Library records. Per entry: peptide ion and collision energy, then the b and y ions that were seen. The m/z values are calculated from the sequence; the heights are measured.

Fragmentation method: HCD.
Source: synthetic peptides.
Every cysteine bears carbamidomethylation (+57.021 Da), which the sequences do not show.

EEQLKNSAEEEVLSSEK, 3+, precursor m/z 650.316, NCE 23
147.113 / 5 (y1), 259.092 / 26 (b2), 276.155 / 4 (y2), 282.155 / 2 (y5++), 331.690 / 7 (y6++), 363.187 / 20 (y3),
387.151 / 11 (b3), 396.211 / 5 (y7++), 415.206 / 5 (b7++), 450.219 / 78 (y4), 450.725 / 6 (b8++), 460.732 / 14 (y8++),
500.235 / 6 (b4), 515.246 / 14 (b9++), 525.253 / 11 (y9++), 560.772 / 1 (y10++), 563.304 / 100 (y5), 579.767 / 19 (b10++),
628.330 / 2 (b5), 644.289 / 63 (b11++), 662.372 / 70 (y6), 693.823 / 21 (b12++), 725.357 / 26 (y13++), 742.373 / 2 (b6),
750.365 / 8 (b13++), 781.899 / 26 (y14++), 791.415 / 59 (y7), 793.881 / 3 (b14++), 829.405 / 5 (b7), 845.928 / 34 (y15++),
900.442 / 14 (b8), 920.457 / 55 (y8), 1029.485 / 12 (b9), 1049.500 / 46 (y9), 1120.537 / 4 (y10), 1158.527 / 3 (b10),
1287.570 / 5 (b11)

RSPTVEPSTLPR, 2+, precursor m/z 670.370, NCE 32
175.119 / 47 (y1), 244.140 / 53 (b2), 272.172 / 50 (y2), 385.256 / 7 (y3), 442.241 / 4 (b4), 486.303 / 6 (y4),
541.309 / 42 (b5), 548.803 / 21 (y10++), 799.431 / 16 (y7), 854.437 / 7 (b8), 898.499 / 14 (y8), 955.484 / 34 (b9),
1068.568 / 74 (b10), 1096.600 / 100 (y10), 1165.621 / 20 (b11), 1183.632 / 87 (y11)

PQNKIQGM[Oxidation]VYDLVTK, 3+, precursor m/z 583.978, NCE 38
147.113 / 53 (y1), 226.119 / 68 (b2), 248.160 / 100 (y2), 291.174 / 2 (b5++), 340.162 / 28 (b3), 347.229 / 19 (y3),
383.714 / 3 (b7++), 457.232 / 9 (b8++), 460.313 / 28 (y4), 468.257 / 19 (b4), 506.766 / 10 (b9++), 575.340 / 20 (y5),
581.341 / 15 (b5), 645.811 / 32 (b11++), 709.399 / 9 (b6), 738.403 / 32 (y6), 766.421 / 5 (b7), 837.472 / 15 (y7),
913.456 / 3 (b8), 984.507 / 2 (y8), 1012.524 / 3 (b9), 1041.529 / 6 (y9), 1169.587 / 5 (y10), 1282.671 / 2 (y11),
1290.615 / 4 (b11)

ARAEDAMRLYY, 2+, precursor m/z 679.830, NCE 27
182.081 / 18 (y1), 228.146 / 10 (b2), 345.145 / 16 (y2), 428.225 / 16 (b4), 451.219 / 30 (b8++), 507.761 / 10 (b9++),
543.252 / 100 (b5), 589.293 / 45 (b10++), 614.289 / 5 (b6), 745.330 / 6 (b7), 816.407 / 94 (y6), 931.434 / 20 (y7),
1060.477 / 6 (y8), 1131.514 / 31 (y9), 1177.578 / 5 (b10)

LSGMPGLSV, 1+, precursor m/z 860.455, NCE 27
201.123 / 1 (b2), 205.118 / 1 (y2), 258.145 / 4 (b3), 318.202 / 2 (y3), 375.224 / 1 (y4), 389.185 / 2 (b4),
472.277 / 100 (y5), 486.238 / 1 (b5), 543.260 / 6 (b6), 603.317 / 2 (y6), 656.344 / 10 (b7), 660.339 / 1 (y7),
743.376 / 4 (b8), 747.371 / 1 (y8)

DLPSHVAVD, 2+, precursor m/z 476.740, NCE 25
134.045 / 21 (y1), 229.118 / 33 (b2), 233.113 / 15 (y2), 304.150 / 2 (y3), 325.169 / 1 (b6++), 326.171 / 1 (b3),
360.687 / 4 (b7++), 362.685 / 100 (y7++), 403.219 / 1 (y4), 410.222 / 3 (b8++), 419.227 / 1 (y8++), 540.278 / 3 (y5),
550.262 / 2 (b5), 627.310 / 3 (y6), 649.330 / 5 (b6), 720.367 / 31 (b7), 724.362 / 99 (y7), 819.436 / 15 (b8)

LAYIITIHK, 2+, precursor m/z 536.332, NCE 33
147.113 / 60 (y1), 185.128 / 100 (b2), 284.172 / 43 (y2), 348.192 / 71 (b3), 362.739 / 5 (y6++), 397.256 / 14 (y3),
444.271 / 49 (y7++), 461.276 / 14 (b4), 479.790 / 15 (y8++), 498.303 / 41 (y4), 611.388 / 97 (y5), 724.472 / 54 (y6),
887.535 / 73 (y7), 958.572 / 23 (y8)

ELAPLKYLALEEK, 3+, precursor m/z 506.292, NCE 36
147.113 / 65 (y1), 243.134 / 43 (b2), 276.155 / 58 (y2), 314.171 / 13 (b3), 405.198 / 35 (y3), 497.284 / 22 (y8++),
518.282 / 64 (y4), 589.319 / 100 (y5), 602.353 / 26 (y10++), 702.403 / 56 (y6), 865.467 / 76 (y7), 993.562 / 51 (y8),
1106.646 / 26 (y9)

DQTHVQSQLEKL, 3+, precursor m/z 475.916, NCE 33
132.102 / 32 (y1), 241.603 / 2 (b4++), 244.093 / 35 (b2), 251.665 / 6 (y4++), 260.197 / 100 (y2), 291.138 / 6 (b5++),
315.695 / 3 (y5++), 355.167 / 6 (b6++), 359.211 / 2 (y6++), 389.239 / 36 (y3), 398.683 / 7 (b7++), 482.199 / 25 (b4),
502.324 / 48 (y4), 541.304 / 8 (y9++), 581.268 / 26 (b5), 591.828 / 22 (y10++), 630.382 / 8 (y5), 709.326 / 16 (b6),
717.414 / 25 (y6), 796.358 / 7 (b7), 845.473 / 10 (y7), 924.417 / 9 (b8), 944.541 / 15 (y8)

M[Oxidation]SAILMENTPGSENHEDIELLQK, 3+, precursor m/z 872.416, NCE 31
147.113 / 16 (y1), 235.075 / 100 (b2), 275.171 / 24 (y2), 306.112 / 90 (b3), 388.255 / 19 (y3), 419.196 / 43 (b4),
501.340 / 13 (y4), 532.280 / 9 (b5), 630.382 / 8 (y5), 663.320 / 4 (b6), 684.344 / 5 (y11++), 743.466 / 7 (y6),
804.897 / 60 (y14++), 855.421 / 17 (y15++), 858.493 / 9 (y7), 912.442 / 14 (y16++), 976.963 / 16 (y17++), 987.536 / 6 (y8),
1042.484 / 26 (y18++), 1099.026 / 23 (y19++), 1124.595 / 7 (y9), 1155.568 / 8 (y20++), 1511.734 / 5 (y13), 1608.786 / 30 (y14)

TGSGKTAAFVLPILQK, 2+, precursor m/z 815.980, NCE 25
147.113 / 12 (y1), 275.171 / 24 (y2), 303.130 / 3 (b4), 388.255 / 26 (y3), 431.225 / 35 (b5), 460.745 / 3 (b10++),
517.287 / 8 (b11++), 532.273 / 29 (b6), 565.814 / 15 (b12++), 598.392 / 100 (y5), 603.310 / 32 (b7), 622.356 / 10 (b13++),
664.919 / 11 (y12++), 674.347 / 38 (b8), 678.898 / 6 (b14++), 693.429 / 12 (y13++), 711.476 / 45 (y6), 736.945 / 11 (y14++),
742.927 / 9 (b15++), 765.456 / 3 (y15++), 810.545 / 32 (y7), 821.415 / 37 (b9), 920.484 / 42 (b10), 957.613 / 44 (y8),
1028.650 / 50 (y9), 1033.568 / 92 (b11), 1099.687 / 34 (y10), 1200.735 / 61 (y11), 1243.704 / 15 (b13), 1356.789 / 16 (b14),
1484.847 / 6 (b15)

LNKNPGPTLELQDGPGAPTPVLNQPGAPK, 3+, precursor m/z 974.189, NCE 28
147.113 / 1 (y1), 228.134 / 4 (b2), 244.166 / 18 (y2), 315.203 / 2 (y3), 356.193 / 1 (y7++), 356.229 / 7 (b3),
372.224 / 1 (y4), 469.277 / 32 (y5), 470.272 / 35 (b4), 510.795 / 40 (y10++), 532.790 / 1 (b10++), 561.319 / 3 (y11++),
567.325 / 2 (b5), 589.332 / 1 (b11++), 597.336 / 5 (y6), 609.846 / 23 (y12++), 624.346 / 5 (b6), 645.364 / 4 (y13++),
653.362 / 1 (b12++), 710.875 / 3 (b13++), 711.378 / 12 (y7), 721.399 / 1 (b7), 722.401 / 17 (y15++), 739.386 / 4 (b14++),
750.912 / 10 (y16++), 787.912 / 2 (b15++), 808.426 / 3 (y17++), 816.423 / 6 (b16++), 822.447 / 3 (b8), 824.462 / 13 (y8),
851.942 / 22 (b17++), 872.455 / 1 (y18++), 900.468 / 1 (b18++), 923.531 / 2 (y9), 928.997 / 1 (y19++), 935.531 / 5 (b9),
950.992 / 3 (b19++), 993.518 / 1 (y20++), 1020.584 / 42 (y10), 1049.052 / 1 (b21++), 1064.573 / 5 (b10), 1121.631 / 6 (y11),
1149.110 / 1 (y23++), 1177.658 / 4 (b11), 1218.684 / 100 (y12), 1226.148 / 9 (y25++), 1226.645 / 13 (b24++), 1283.169 / 1 (y26++),
1289.721 / 5 (y13), 1305.716 / 4 (b12), 1346.743 / 4 (y14), 1420.743 / 4 (b13), 1443.795 / 4 (y15), 1477.765 / 4 (b14),
1500.817 / 4 (y16), 1615.844 / 2 (y17), 1702.876 / 6 (b17)